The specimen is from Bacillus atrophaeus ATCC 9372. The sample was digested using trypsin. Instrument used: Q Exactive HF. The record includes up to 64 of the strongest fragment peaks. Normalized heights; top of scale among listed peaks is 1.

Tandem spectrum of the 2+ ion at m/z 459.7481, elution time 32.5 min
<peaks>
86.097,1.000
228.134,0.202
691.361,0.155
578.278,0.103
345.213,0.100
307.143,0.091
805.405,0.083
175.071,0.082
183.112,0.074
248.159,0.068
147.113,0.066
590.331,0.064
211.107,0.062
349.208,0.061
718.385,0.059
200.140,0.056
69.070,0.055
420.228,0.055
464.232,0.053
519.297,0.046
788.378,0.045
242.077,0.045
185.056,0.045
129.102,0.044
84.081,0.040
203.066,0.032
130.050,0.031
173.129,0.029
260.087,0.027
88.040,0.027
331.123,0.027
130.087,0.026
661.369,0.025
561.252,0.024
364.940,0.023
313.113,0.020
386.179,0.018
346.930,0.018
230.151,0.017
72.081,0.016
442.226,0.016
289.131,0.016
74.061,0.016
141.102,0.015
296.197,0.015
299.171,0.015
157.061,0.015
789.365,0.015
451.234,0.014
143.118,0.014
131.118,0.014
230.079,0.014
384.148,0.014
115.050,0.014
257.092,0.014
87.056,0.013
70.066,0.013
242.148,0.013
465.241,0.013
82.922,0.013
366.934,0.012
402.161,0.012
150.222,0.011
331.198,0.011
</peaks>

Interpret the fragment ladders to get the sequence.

The neutral mass calculated from the precursor m/z 459.7481 and charge 2+ is 917.482 Da.

Reading from the C-terminal end, the y series starts at water plus a proton (19.018):
y1 147.113: +128.095 = K
y2 248.159: +101.046 = T
y3 349.208: +101.049 = T
y4 464.232: +115.024 = D
y5 578.278: +114.046 = N
y6 691.361: +113.083 = L/I
y7 805.405: +114.044 = N
From the final y ion to the whole peptide (MH+): 113.08 = L/I

Matched peptide: ININDTTK. Calculated mass: 917.482 Da. The mass differences alone cannot distinguish L from I.

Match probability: 0.99
Fragment matches:
- 86.097: immonium L/I
- 228.134: b_2
- 691.361: y_6
- 578.278: y_5
- 805.405: y_7
- 248.159: y_2
- 147.113: y_1
- 211.107: b_2-NH3
- 349.208: y_3
- 200.140: a_2
- 464.232: y_4
- 788.378: y_7-NH3
- 129.102: y_1-H2O
- 84.081: immonium K-NH3
- 88.040: immonium D
- 130.087: y_1-NH3
- 561.252: y_5-NH3
- 230.151: y_2-H2O
- 74.061: immonium T
- 451.234: prec-NH3(2+)
- 230.079: internal ND
- 87.056: immonium N
- 331.198: y_3-H2O
Likely interfering peptide: DSGAAVIC[Carbamidomethyl]K/2 at m/z 460.73, with b_2 203.066, b_3 260.087, y_2 307.143, b_4 331.123, b_5 402.161, y_3 420.228, y_4 519.297, y_5 590.331, y_6 661.369